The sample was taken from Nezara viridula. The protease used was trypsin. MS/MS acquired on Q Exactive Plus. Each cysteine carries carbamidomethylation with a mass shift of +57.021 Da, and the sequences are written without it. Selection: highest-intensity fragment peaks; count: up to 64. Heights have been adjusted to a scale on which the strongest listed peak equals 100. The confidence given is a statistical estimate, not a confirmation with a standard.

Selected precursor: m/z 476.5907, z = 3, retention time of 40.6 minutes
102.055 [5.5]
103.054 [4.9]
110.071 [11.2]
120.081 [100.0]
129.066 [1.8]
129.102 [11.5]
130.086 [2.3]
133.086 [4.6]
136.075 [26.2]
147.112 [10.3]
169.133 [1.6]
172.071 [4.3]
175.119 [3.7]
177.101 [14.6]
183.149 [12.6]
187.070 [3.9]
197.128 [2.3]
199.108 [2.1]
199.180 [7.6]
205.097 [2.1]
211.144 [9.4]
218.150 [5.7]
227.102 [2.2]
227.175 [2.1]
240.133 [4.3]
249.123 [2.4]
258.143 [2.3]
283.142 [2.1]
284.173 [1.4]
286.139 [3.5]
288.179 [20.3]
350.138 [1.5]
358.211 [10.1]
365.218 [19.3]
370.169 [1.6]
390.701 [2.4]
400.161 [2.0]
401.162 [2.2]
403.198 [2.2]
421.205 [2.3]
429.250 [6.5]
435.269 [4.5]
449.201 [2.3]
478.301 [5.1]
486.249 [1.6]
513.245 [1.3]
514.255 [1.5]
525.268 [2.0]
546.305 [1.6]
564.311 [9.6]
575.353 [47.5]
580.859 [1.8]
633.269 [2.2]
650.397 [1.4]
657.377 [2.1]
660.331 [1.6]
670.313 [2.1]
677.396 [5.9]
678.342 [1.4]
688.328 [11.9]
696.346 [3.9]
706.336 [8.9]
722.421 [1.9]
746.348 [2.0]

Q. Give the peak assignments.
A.
ion	m/z
y1 +K	147.112
y2 +A	218.150
y3 +F	365.218
y4 +I	478.301
y5 +P	575.353
y5++	288.179
y6 +F	722.421
b2 +EK	258.143
b6	706.336
y1-H2O	129.102
y1-NH3	130.086
b2-H2O	240.133
b4-NH3++	199.108
b5-H2O	525.268
b6-H2O	688.328
a1	102.055
a6	678.342
internal-PI-CO	183.149
internal-GE	187.070
internal-PI	211.144
internal-VGE	286.139
internal-FPI	358.211
internal-PIFA	429.250
internal-VGEY	449.201
imm F	120.081
imm Y	136.075

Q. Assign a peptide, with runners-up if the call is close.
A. EKVGEYFPIFAK
Match probability: 99%

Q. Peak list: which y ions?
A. y1, y2, y3, y4, y5 and y6.

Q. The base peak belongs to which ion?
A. What appears at m/z 120.081 is imm F, namely the immonium ion of phenylalanine.

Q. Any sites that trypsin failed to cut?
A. After K2; 1 in total.